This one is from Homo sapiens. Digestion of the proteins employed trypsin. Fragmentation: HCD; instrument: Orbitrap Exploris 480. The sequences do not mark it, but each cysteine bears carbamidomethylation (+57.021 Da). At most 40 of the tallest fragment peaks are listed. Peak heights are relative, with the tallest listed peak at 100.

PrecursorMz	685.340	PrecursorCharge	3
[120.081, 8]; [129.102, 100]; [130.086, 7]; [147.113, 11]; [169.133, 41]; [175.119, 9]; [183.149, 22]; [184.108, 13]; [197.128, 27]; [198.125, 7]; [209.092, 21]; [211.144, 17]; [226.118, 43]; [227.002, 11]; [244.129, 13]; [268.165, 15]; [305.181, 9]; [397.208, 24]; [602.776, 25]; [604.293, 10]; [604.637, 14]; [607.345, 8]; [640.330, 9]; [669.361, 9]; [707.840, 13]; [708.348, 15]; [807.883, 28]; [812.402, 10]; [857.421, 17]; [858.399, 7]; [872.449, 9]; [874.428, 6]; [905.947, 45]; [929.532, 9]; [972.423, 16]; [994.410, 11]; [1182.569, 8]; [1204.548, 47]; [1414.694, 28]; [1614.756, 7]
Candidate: unknown